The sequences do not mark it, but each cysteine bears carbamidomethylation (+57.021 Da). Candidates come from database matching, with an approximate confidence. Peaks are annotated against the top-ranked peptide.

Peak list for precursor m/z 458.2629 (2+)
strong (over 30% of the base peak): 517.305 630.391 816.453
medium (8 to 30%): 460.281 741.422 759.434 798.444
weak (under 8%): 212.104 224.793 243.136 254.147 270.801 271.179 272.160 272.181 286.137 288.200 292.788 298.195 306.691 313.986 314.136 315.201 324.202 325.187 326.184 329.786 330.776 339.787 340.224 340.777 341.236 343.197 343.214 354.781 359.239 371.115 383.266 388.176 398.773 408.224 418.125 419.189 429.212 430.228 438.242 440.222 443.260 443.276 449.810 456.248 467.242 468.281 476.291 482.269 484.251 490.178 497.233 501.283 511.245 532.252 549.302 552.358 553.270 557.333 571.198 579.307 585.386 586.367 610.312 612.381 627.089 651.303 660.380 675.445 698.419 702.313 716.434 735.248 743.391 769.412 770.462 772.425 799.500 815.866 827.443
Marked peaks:
mz,ion
288.200,y2
359.239,y3
460.281,y4
517.305,y5
630.391,y6
759.434,y7
816.453,y8
286.137,b3
456.248,b5
741.422,b8
271.179,y2-NH3
443.260,y4-NH3
612.381,y6-H2O
306.691,y6-H2O(2+)
798.444,y8-H2O
438.242,b5-H2O
610.312,b7-H2O
254.147,int LGT-H2O
272.160,int LGT
343.197,int LGTA
Suggested sequence: VGELGTAIR
P(correct): 0.99
PTMs: none; Formula: C39H70N12O13; Mass error: -7.9 ppm; Matched intensity: 73%; Organism: Bos taurus; Neutral mass: 914.511 Da; Specificity: one end was not made by the enzyme; Stretches of unproven order: none

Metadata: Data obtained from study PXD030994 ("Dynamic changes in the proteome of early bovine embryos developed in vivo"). Organism of origin: Bos taurus. Recorded for this sample: strain: Holstein (donor dams); material: pooled embryos; setting: developed in vivo; time: blastocyst. Proteins were digested with trypsin. Mass spectrometer used: timsTOF Pro.